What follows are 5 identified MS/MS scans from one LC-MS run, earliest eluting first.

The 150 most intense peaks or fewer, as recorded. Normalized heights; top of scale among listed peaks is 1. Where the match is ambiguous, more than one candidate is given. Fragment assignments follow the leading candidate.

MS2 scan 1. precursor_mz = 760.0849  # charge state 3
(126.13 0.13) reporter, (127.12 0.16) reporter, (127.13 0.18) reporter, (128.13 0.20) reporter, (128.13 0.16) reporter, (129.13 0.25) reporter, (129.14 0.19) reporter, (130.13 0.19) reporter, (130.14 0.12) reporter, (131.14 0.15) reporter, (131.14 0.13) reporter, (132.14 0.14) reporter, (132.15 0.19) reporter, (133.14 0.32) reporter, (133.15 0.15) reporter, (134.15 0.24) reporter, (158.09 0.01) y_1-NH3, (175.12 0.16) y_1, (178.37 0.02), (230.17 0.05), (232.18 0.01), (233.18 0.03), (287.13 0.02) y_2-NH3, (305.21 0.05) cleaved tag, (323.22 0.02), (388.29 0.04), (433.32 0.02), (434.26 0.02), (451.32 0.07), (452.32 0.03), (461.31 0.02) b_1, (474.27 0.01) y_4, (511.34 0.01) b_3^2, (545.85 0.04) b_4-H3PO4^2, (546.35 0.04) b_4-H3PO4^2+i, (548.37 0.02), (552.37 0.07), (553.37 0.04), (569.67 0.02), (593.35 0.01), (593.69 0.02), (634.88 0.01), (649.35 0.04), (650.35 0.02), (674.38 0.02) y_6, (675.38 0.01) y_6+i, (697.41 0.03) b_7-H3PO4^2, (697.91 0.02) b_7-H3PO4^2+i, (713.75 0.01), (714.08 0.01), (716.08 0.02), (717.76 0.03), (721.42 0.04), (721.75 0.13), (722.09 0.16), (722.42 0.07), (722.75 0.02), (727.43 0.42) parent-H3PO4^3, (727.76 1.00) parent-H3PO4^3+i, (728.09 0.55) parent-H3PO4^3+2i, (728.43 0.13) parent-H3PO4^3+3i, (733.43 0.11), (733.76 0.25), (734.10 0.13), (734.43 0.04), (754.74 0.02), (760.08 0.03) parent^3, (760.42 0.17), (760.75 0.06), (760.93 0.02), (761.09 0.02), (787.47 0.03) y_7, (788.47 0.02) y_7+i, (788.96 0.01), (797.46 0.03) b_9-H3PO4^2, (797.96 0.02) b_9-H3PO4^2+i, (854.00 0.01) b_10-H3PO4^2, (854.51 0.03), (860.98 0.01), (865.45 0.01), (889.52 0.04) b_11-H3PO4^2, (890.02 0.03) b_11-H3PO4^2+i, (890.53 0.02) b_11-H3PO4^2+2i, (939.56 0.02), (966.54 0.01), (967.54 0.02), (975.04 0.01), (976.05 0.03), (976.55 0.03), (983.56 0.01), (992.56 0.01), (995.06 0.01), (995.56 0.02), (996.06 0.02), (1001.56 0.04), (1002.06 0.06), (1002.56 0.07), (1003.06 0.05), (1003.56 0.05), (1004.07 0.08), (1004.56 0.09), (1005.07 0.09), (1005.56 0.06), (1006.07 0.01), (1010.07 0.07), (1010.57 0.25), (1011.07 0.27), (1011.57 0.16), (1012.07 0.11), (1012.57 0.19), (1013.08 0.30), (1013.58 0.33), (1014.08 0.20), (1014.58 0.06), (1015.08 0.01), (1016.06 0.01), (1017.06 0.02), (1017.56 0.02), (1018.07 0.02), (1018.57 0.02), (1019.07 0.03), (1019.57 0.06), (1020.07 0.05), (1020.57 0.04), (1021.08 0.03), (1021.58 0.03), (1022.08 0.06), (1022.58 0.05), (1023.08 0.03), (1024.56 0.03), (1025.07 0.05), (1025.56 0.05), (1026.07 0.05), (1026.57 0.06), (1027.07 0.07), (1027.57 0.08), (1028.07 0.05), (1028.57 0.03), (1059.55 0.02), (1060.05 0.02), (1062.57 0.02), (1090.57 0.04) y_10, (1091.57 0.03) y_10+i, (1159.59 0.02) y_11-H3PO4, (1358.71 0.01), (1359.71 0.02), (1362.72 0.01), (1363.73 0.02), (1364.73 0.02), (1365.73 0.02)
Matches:
- [TMTpro]-RK[TMTpro]QS[Phospho]SSEISLAVER: 98%
Chemical formula: C81[13C]14H167N24[15N]4O33P; Error: -0.5 ppm; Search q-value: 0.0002

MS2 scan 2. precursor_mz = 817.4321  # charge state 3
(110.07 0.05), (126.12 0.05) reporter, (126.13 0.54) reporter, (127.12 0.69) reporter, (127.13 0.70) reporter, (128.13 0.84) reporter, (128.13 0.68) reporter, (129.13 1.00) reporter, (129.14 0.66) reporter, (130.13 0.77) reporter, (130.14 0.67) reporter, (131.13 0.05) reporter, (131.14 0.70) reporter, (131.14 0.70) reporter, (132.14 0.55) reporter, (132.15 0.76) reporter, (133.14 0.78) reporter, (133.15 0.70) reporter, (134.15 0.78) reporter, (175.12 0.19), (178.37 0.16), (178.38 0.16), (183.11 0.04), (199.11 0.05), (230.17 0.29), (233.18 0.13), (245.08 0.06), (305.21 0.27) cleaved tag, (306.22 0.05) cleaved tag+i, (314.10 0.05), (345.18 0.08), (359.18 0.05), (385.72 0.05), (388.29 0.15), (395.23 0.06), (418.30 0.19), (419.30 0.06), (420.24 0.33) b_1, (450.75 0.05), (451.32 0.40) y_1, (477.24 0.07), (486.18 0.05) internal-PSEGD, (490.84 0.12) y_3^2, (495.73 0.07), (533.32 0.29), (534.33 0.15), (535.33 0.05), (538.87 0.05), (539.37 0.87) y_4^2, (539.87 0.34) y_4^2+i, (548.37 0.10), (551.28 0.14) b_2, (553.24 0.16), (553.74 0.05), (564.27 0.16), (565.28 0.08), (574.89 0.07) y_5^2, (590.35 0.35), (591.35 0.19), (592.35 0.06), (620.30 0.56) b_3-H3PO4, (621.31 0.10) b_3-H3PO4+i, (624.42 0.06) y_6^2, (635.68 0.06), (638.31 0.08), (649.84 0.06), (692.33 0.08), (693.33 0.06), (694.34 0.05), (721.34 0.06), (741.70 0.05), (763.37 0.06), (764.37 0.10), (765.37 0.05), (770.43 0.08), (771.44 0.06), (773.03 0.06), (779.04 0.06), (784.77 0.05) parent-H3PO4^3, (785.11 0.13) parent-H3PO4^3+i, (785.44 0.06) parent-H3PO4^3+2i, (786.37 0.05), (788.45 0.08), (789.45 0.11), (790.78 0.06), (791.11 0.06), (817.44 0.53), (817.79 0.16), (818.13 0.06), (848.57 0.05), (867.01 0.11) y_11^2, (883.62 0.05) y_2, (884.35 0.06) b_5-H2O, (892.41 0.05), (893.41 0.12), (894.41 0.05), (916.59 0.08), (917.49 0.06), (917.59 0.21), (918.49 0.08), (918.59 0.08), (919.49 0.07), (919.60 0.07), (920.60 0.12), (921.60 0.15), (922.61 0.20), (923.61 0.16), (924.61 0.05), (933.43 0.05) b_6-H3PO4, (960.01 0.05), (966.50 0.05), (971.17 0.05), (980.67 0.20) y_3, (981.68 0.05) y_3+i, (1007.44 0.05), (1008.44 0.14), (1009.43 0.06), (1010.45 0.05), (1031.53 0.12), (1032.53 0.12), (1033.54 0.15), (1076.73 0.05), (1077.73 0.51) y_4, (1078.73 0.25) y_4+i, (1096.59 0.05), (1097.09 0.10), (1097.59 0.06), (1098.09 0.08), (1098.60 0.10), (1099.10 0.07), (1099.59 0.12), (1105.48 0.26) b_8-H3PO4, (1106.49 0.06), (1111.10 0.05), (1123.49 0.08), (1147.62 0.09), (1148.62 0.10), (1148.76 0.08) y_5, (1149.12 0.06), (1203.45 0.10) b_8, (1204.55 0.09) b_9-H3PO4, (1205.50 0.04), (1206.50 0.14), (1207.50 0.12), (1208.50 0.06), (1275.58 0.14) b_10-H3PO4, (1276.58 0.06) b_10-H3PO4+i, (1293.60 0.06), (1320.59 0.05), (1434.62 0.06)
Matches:
- [TMTpro]-DMS[Phospho]PSEGDVAPPK[TMTpro]K[TMTpro]: 98%
Chemical formula: C85[13C]21H176N19[15N]6O35PS; Error: -0.0 ppm; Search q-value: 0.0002

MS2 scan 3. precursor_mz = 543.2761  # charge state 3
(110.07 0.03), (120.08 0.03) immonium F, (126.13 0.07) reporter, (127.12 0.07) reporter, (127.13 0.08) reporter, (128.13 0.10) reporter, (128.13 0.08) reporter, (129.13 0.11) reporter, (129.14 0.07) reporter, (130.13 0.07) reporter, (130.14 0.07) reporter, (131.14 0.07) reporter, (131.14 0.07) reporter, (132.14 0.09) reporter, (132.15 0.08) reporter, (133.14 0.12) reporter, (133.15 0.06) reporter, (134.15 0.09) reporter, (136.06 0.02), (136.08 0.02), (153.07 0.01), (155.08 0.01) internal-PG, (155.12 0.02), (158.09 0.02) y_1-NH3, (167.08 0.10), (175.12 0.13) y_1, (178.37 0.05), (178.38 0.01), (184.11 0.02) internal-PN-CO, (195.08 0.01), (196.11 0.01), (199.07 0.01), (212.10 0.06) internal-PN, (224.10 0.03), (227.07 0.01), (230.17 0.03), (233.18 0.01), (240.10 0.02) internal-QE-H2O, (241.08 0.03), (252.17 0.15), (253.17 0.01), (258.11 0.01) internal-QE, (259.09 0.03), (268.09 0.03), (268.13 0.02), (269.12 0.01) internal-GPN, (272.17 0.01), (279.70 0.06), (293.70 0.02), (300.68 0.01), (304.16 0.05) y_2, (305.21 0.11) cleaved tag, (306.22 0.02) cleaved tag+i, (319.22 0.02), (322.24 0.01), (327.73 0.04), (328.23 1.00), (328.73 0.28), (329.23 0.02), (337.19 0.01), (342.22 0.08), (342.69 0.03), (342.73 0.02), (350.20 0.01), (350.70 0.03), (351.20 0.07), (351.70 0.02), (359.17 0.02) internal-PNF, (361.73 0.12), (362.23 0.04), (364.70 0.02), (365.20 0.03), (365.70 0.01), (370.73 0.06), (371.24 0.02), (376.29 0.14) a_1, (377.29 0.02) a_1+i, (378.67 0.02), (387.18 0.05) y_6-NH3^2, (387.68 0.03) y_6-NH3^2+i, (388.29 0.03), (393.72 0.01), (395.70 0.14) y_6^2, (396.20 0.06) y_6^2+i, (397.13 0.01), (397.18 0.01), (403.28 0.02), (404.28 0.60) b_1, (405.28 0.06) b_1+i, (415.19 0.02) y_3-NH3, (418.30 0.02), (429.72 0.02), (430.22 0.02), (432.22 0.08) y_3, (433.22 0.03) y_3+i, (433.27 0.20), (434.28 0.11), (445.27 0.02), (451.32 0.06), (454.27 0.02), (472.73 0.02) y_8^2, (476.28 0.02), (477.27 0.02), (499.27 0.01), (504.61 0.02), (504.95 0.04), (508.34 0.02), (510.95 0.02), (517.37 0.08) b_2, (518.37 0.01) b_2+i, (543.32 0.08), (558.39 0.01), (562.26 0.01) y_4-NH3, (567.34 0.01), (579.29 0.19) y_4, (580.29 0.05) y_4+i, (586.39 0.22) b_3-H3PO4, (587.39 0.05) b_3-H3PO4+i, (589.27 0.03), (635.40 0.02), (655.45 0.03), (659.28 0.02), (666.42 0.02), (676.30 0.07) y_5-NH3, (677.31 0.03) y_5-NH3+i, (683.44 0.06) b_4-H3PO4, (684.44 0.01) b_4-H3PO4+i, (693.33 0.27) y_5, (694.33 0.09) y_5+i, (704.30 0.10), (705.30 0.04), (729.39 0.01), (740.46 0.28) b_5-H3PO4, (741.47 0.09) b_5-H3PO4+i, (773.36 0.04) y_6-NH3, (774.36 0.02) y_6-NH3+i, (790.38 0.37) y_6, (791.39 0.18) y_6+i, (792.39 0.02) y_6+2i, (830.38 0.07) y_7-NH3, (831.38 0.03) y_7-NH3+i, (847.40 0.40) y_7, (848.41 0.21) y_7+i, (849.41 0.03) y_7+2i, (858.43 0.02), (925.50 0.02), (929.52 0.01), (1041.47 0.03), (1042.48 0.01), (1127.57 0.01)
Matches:
- [TMTpro]-VIS[Phospho]PGPNFQER: 99%
Chemical formula: C63[13C]7H112N17[15N]2O23P; Error: -1.7 ppm; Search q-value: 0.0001

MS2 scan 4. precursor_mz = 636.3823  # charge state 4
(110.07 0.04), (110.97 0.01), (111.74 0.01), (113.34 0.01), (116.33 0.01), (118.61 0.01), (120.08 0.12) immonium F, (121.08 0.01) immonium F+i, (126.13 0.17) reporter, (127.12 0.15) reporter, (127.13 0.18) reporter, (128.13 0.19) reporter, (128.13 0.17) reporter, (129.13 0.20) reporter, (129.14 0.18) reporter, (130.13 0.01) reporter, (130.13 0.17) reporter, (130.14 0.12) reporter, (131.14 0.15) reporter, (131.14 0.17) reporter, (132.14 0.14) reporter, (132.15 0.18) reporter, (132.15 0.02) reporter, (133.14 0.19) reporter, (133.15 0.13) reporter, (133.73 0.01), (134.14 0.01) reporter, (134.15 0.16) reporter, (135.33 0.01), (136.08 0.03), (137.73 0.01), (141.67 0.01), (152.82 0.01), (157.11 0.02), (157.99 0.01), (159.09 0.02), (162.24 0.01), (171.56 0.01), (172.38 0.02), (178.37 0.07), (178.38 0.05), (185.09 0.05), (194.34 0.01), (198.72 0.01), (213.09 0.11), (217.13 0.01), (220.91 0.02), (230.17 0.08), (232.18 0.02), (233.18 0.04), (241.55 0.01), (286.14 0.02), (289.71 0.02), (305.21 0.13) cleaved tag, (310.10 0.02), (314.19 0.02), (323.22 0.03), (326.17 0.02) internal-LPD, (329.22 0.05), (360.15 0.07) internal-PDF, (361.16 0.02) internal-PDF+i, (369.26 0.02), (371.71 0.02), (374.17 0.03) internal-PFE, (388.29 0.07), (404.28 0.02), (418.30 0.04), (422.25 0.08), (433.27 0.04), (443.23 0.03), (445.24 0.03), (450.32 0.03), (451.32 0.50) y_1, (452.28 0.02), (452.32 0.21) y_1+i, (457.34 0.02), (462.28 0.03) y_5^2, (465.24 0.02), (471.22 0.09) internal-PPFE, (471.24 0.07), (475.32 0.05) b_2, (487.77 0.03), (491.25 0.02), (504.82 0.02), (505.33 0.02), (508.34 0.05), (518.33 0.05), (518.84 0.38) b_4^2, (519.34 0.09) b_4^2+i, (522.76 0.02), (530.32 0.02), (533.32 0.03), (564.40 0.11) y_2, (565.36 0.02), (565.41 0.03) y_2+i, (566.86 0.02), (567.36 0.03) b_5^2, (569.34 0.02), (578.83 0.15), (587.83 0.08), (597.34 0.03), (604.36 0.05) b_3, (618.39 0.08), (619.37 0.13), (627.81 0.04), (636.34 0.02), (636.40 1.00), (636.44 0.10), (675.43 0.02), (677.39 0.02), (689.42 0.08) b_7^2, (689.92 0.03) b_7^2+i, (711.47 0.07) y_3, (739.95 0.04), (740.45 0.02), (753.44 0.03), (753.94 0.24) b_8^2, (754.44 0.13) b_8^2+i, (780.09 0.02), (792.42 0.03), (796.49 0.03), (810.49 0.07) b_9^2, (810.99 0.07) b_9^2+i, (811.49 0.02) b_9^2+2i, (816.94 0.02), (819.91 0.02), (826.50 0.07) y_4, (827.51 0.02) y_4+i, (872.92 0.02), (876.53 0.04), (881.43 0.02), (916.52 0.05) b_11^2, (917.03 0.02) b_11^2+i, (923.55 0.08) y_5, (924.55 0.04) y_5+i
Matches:
- [TMTpro]-GIEK[TMTpro]PPFELPDFIK[TMTpro]: 99%
Chemical formula: C103[13C]21H195N19[15N]6O30; Error: -1.1 ppm; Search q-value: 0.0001

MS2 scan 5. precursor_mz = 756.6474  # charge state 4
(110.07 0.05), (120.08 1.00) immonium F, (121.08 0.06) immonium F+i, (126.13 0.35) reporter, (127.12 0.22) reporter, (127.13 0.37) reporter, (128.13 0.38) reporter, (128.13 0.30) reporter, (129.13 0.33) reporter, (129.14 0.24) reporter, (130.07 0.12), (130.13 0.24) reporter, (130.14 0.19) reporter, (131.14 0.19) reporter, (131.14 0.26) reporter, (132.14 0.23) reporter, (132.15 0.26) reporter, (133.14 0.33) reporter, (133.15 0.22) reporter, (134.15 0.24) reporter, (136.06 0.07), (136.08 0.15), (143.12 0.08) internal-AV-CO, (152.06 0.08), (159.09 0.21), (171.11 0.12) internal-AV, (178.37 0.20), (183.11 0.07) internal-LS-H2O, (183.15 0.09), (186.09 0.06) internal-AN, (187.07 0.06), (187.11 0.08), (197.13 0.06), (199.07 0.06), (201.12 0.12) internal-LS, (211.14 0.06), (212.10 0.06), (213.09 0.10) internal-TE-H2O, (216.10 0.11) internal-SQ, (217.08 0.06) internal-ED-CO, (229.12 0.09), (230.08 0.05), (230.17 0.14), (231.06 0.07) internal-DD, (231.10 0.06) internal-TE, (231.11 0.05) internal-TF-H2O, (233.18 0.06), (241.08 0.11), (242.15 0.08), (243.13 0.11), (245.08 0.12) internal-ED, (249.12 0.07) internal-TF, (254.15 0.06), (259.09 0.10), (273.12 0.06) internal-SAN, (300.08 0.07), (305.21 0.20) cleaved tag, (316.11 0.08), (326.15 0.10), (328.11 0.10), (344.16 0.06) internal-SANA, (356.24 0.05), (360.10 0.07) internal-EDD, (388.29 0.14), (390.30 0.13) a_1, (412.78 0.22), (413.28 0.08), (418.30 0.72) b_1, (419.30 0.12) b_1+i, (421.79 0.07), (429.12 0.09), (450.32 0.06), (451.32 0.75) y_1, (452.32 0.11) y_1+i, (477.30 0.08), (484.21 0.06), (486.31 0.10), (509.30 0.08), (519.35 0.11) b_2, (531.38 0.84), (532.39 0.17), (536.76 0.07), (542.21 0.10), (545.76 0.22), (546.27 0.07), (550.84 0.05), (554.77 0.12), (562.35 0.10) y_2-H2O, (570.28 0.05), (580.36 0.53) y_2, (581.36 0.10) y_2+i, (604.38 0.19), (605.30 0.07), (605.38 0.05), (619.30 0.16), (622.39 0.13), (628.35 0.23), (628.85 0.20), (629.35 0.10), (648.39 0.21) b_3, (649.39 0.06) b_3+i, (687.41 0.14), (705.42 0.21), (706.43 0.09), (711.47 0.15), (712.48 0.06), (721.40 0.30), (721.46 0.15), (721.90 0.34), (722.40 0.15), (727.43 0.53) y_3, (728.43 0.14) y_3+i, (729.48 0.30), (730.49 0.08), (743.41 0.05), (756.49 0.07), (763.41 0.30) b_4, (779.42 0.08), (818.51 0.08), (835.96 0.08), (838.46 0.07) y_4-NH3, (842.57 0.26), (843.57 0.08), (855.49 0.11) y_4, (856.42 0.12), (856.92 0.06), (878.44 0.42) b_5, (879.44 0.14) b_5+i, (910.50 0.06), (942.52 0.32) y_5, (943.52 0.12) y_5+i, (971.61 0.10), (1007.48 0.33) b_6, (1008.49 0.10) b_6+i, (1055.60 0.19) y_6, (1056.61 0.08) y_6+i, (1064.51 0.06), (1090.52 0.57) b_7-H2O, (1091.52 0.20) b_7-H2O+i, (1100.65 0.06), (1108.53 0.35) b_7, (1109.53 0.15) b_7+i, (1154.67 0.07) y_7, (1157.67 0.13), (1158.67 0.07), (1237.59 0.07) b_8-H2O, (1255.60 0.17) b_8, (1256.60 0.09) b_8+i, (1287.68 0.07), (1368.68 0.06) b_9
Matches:
- [TMTpro]-LTEDDETFLSANASAVLSQFEK[TMTpro]: 99%
Chemical formula: C121[13C]14H213N27[15N]4O46; Error: -0.9 ppm; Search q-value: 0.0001

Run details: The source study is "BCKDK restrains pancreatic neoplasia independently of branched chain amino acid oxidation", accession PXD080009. This sample is of Mus musculus origin. Experimental condition: material: pancreas tissue; extract: phosphopeptide enrichment (Fe-NTA). enzyme=trypsin. Setup: Orbitrap Fusion Lumos, HCD.